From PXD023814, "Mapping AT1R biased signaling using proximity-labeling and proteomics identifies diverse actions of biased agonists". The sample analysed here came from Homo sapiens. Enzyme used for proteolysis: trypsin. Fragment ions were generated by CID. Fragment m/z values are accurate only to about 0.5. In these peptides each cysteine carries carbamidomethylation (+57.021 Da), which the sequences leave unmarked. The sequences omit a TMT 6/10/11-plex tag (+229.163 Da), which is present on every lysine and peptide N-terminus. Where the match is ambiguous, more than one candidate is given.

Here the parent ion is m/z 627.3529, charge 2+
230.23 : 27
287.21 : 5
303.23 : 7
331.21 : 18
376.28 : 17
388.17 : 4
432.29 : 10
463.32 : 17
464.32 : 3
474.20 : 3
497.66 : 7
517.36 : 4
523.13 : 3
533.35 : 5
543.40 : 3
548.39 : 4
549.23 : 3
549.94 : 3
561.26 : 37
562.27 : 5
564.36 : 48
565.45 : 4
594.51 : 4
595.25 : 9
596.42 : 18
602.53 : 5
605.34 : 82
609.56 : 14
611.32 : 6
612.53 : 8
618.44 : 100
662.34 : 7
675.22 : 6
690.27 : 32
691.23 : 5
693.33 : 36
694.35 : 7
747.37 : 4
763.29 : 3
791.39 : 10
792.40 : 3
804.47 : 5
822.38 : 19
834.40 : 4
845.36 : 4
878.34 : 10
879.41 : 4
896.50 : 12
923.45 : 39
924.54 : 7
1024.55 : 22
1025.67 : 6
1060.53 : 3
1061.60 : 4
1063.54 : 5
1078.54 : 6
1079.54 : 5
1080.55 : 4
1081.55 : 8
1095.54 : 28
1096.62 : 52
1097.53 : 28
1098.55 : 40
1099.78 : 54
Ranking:
#1 TTEETSK (99%)
Mods: only the fixed ones; Precursor error: -0.3 ppm; Intensity explained: 48%; Backbone bonds with an ion: 6 of 6; Protein: Calpastatin (CAST, P20810); Position in protein: 698-704; Species: Homo sapiens; Stretches of unproven order: none
Matched peaks: 618.44 = p-18^2, 564.36 = y3, 923.45 = y6, 561.26 = b3, 693.33 = y4, 690.27 = b4, 822.38 = y5, 331.21 = b1, 376.28 = y1, 463.32 = y2, 791.39 = b5, 432.29 = b2, 878.34 = b6, 924.54 = y6 M+1, 303.23 = a1, 694.35 = y4 M+1, 662.34 = a4, 533.35 = a3, 691.23 = b4 M+1, 562.27 = b3 M+1, 804.47 = y5-18, 565.45 = y3 M+1, 879.41 = b6 M+1, 464.32 = y2 M+1, 543.40 = b3-18, 792.40 = b5 M+1